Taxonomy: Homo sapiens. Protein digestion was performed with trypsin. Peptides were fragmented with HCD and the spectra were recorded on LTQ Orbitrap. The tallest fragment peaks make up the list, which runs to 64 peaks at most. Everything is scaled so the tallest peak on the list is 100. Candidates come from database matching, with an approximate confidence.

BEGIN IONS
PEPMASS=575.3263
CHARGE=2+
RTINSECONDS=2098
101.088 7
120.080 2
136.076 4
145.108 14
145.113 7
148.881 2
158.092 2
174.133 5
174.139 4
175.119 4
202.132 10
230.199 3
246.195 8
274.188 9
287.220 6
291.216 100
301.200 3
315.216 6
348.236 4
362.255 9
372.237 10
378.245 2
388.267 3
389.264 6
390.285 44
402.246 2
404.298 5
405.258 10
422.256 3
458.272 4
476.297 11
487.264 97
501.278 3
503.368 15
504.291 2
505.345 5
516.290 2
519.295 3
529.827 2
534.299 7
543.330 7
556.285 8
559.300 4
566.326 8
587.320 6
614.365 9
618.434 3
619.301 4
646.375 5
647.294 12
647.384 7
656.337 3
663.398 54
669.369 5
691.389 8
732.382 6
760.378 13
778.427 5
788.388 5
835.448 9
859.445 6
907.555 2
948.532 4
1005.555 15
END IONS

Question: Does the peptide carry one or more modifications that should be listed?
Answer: Yes, it has an iTRAQ 4-plex tag on the N-terminus, carbamidomethylation on C5 and an iTRAQ 4-plex tag on K8.

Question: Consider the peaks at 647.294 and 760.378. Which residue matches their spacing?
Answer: The distance between the peaks is 113.084, which fits the residue mass of leucine or isoleucine (L/I), 113.084.

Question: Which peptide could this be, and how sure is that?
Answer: [+144.1021]-GLGDC[+57.0215]LVK[+144.1021]
ID confidence: 0.99

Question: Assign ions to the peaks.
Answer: 174.133 [a1] | 202.132 [b1] | 274.188 [y1-NH3] | 287.220 [a2] | 291.216 [y1] | 315.216 [b2] | 372.237 [b3] | 390.285 [y2] | 487.264 [b4] | 503.368 [y3] | 566.326 [prec-H2O^2] | 619.301 [a5] | 646.375 [y4-NH3] | 647.294 [b5] | 663.398 [y4] | 732.382 [a6] | 760.378 [b6] | 778.427 [y5] | 835.448 [y6] | 859.445 [b7] | 948.532 [y7]

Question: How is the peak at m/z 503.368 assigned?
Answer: What appears at m/z 503.368 is y3, namely the last 3 residues (LVK), charge 1+.

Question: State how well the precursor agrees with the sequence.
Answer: Against the calculated m/z of 575.3306, the error is -7.5 ppm.